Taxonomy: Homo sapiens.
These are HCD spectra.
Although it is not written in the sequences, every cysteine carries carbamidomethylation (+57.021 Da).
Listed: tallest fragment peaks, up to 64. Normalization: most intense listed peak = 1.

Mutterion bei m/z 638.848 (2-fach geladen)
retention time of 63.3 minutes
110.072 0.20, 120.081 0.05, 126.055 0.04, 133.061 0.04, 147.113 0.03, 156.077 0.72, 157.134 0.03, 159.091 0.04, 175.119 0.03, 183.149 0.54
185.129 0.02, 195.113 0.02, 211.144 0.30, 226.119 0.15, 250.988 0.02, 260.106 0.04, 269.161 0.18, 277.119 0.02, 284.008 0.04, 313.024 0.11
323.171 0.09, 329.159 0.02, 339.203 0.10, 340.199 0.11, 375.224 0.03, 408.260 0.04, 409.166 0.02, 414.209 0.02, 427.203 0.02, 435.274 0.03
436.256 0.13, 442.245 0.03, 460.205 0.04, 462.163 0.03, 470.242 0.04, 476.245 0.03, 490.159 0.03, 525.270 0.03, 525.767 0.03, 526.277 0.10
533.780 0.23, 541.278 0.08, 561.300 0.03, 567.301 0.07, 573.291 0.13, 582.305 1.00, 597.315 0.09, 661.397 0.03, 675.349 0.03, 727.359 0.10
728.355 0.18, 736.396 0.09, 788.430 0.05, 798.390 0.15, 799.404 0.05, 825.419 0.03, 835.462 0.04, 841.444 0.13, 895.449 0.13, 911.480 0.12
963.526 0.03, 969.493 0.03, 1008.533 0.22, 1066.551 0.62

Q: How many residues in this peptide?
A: Peptide length = 11 residues.

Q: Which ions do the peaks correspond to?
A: 156.077 is y1+; 269.161 is y2+; 340.199 is y3+; 526.277 is y4+; 597.315 is y5+; 728.355 is y6+; 841.444 is y7+; 969.493 is y8+; 1066.551 is y9+; 533.780 is y9++; 582.305 is y10++; 211.144 is b2+; 436.256 is b4+; 1008.533 is b9+; 525.270 is y9-NH3++; 183.149 is a2+; 408.260 is a4+; 157.134 is internal AL-CO; 185.129 is internal AL; 195.113 is internal PP; 226.119 is internal PQ; 323.171 is internal PPQ; 329.159 is internal AWA; 339.203 is internal PQL; 442.245 is internal AWAL; 460.205 is internal MAWA; 470.242 is internal PQLM; 541.278 is internal PQLMA; 727.359 is internal PQLMAW; 110.072 is imm H; 159.091 is imm W; 525.767 is y9-NH3++ M+1

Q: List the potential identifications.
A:
1. LPPQLMAWALH (near certain)

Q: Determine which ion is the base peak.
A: The signal at m/z 582.305 corresponds to y10++, namely the last 10 residues (PPQLMAWALH), charge 2+.